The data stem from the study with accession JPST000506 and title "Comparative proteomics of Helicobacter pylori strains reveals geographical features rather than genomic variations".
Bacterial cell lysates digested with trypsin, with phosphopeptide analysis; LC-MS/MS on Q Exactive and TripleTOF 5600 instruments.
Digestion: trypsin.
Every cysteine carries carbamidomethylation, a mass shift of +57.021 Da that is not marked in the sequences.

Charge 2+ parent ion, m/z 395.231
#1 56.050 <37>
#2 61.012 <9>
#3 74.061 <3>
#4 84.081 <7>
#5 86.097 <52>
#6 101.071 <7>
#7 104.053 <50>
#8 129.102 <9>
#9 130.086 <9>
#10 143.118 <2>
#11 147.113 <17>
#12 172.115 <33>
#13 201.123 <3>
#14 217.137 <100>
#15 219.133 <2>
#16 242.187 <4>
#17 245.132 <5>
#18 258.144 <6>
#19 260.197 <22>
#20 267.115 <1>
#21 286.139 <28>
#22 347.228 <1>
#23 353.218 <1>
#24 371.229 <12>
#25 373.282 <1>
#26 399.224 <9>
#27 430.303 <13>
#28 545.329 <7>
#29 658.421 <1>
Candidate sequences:
- MIDGLIK - 0.99
Mods: none | Molecular formula: C35H64N8O10S | Calculated monoisotopic mass: 788.4466 Da | Intensity explained: 74% | Bonds covered: 5 of 6 | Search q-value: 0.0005
Peak annotations:
immonium K-NH3	84.081
immonium L/I	86.097
immonium M	104.053
y1-H2O	129.102
y1-NH3	130.086
y1	147.113
a2	217.137
y2-H2O	242.187
b2	245.132
y2	260.197
int(IDG)	286.139
y3	373.282
int(IDGL)	399.224
y4	430.303
y5	545.329